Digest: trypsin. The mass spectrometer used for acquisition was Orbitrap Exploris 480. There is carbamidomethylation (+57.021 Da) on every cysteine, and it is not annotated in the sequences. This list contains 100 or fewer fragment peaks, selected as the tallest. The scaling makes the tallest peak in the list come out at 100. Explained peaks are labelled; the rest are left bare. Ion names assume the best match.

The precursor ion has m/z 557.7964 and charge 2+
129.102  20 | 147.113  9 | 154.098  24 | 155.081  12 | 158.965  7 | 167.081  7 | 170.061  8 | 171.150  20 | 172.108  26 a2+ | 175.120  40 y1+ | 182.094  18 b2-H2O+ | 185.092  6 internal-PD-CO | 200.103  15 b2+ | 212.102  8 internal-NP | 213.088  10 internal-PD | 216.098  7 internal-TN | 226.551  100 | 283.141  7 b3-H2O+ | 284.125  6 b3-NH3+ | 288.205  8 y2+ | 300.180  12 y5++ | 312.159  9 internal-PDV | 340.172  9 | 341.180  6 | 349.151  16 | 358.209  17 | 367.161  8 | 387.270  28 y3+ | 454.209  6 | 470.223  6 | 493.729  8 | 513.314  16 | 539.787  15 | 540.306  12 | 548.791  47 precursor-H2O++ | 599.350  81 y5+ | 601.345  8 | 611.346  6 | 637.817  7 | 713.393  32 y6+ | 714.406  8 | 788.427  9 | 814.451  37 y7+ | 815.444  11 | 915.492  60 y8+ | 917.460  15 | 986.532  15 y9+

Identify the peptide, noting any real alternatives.
QATTNPDVLR
Estimated confidence: 99%
Also possible: none

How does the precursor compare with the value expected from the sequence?
Calculated m/z 557.7962 implies an error of +0.4 ppm.